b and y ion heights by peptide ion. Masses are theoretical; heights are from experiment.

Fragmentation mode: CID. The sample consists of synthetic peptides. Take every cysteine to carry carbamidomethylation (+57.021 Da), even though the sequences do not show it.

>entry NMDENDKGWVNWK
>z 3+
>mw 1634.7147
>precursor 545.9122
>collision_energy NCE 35
224.121 1 (y3++);
246.091 6 (b2+);
273.655 1 (y4++);
333.192 2 (y2+);
361.118 1 (b3+);
366.695 1 (y5++);
395.206 2 (y6++);
424.166 1 (b7++);
447.235 3 (y3+);
452.677 1 (b8++);
459.253 2 (y7++);
490.160 1 (b4+);
546.303 1 (y4+);
573.788 4 (y9++);
595.251 1 (b10++);
604.203 1 (b5+);
638.309 13 (y10++);
695.823 100 (y11++);
719.230 1 (b6+);
732.383 1 (y5+);
745.312 1 (b12++);
761.343 7 (y12++);
789.404 2 (y6+);
847.325 1 (b7+);
904.346 1 (b8+);
917.499 1 (y7+);
1090.426 1 (b9+);
1189.494 1 (b10+)

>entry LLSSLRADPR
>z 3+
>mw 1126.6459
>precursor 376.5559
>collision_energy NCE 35
175.119 4 (y1+);
227.175 31 (b2+);
272.172 90 (y2+);
314.207 3 (b3+);
335.716 1 (b6++);
364.214 1 (y6++);
387.199 1 (y3+);
401.239 1 (b4+);
407.730 3 (y7++);
428.748 79 (b8++);
451.246 100 (y8++);
458.236 6 (y4+);
477.274 1 (b9++);
507.788 20 (y9++);
514.324 20 (b5+);
614.337 1 (y5+);
741.462 1 (b7+);
901.485 1 (y8+)

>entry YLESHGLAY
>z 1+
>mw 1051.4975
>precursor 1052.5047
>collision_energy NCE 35
366.202 1 (y3+);
406.197 1 (b3+);
423.224 1 (y4+);
493.229 1 (b4+);
560.283 10 (y5+);
630.288 13 (b5+);
647.315 13 (y6+);
687.310 20 (b6+);
776.357 5 (y7+);
800.394 63 (b7+);
871.431 100 (b8+);
889.441 3 (y8+)

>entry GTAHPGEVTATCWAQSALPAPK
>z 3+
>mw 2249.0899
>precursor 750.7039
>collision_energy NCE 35
230.114 1 (b3+);
244.166 18 (y2+);
261.127 2 (b6++);
263.173 1 (y5++);
315.203 4 (y3+);
325.648 2 (b7++);
342.208 2 (y7++);
367.172 3 (b4+);
375.182 1 (b8++);
406.237 26 (y8++);
412.255 76 (y4+);
425.706 2 (b9++);
441.756 2 (y9++);
461.225 3 (b10++);
464.225 1 (b5+);
511.749 8 (b11++);
521.247 6 (b6+);
525.340 39 (y5+);
591.764 8 (b12++);
596.377 23 (y6+);
614.811 6 (y11++);
650.289 7 (b7+);
665.335 8 (y12++);
683.409 40 (y7+);
684.804 20 (b13++);
700.853 6 (y13++);
720.322 33 (b14++);
784.352 25 (b15++);
800.911 8 (y15++);
811.467 22 (y8+);
827.868 20 (b16++);
850.405 8 (b9+);
863.386 40 (b17++);
865.433 6 (y16++);
882.504 28 (y9+);
919.928 100 (b18++);
942.470 3 (y18++);
968.455 9 (b19++);
1003.973 37 (b20++);
1010.999 9 (y19++);
1022.490 7 (b11+);
1046.518 4 (y20++);
1052.500 7 (b21++);
1068.584 11 (y10+);
1182.521 3 (b12+);
1228.614 2 (y11+);
1329.662 2 (y12+);
1368.600 1 (b13+);
1400.699 1 (y13+);
1439.637 1 (b14+);
1600.815 1 (y15+)

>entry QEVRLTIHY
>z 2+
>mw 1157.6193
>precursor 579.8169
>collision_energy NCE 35
182.081 6 (y1+);
257.143 1 (b4++);
258.108 3 (b2+);
267.140 1 (y4++);
319.140 30 (y2+);
357.177 1 (b3+);
401.732 1 (y6++);
420.751 3 (b7++);
432.224 6 (y3+);
451.266 21 (y7++);
489.280 100 (b8++);
513.278 2 (b4+);
515.788 2 (y8++);
533.272 3 (y4+);
626.362 2 (b5+);
646.356 1 (y5+);
727.410 8 (b6+);
802.457 3 (y6+);
840.494 67 (b7+);
901.525 9 (y7+);
977.553 13 (b8+);
1030.568 1 (y8+)

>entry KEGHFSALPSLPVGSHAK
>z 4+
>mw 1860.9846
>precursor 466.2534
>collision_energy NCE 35
147.113 1 (y1+);
148.085 1 (y4+++);
151.413 1 (b4+++);
158.087 1 (b3++);
167.092 1 (y5+++);
178.108 1 (y3++);
200.115 1 (y6+++);
200.436 1 (b5+++);
218.150 1 (y2+);
229.447 1 (b6+++);
250.135 1 (y5++);
253.126 1 (b7+++);
258.145 1 (b2+);
270.161 1 (y8+++);
299.171 1 (y9+++);
299.669 1 (y6++);
300.150 1 (b5++);
315.166 1 (b3+);
323.171 1 (b9+++);
331.522 2 (y10+++);
343.666 2 (b6++);
348.195 100 (y7++);
352.182 3 (b10+++);
355.209 1 (y3+);
369.217 1 (y11+++);
379.185 1 (b7++);
392.896 1 (y12+++);
404.737 2 (y8++);
421.907 1 (y13+++);
422.228 4 (b12+++);
435.727 9 (b8++);
442.241 2 (y4+);
448.253 4 (y9++);
452.225 5 (b4+);
455.250 3 (b13+++);
470.930 1 (y14+++);
474.258 1 (b14+++);
484.253 2 (b9++);
496.780 7 (y10++);
499.262 18 (y5+);
503.268 1 (b15+++);
516.616 2 (y15+++);
527.769 35 (b10++);
535.623 1 (y16+++);
548.955 1 (b16+++);
553.322 1 (y11++);
572.634 2 (b17+++);
578.637 3 (y17+++);
584.311 64 (b11++);
588.840 2 (y12++);
598.331 9 (y6+);
599.294 6 (b5+);
632.356 1 (y13++);
632.838 3 (b12++);
682.372 1 (b13++);
686.326 1 (b6+);
695.383 25 (y7+);
705.891 1 (y14++);
710.883 1 (b14++);
754.399 1 (b15++);
757.363 1 (b7+);
802.931 1 (y16++);
808.468 1 (y8+);
822.928 1 (b16++);
870.447 3 (b8+);
895.500 1 (y9+);
992.552 1 (y10+);
1054.532 1 (b10+)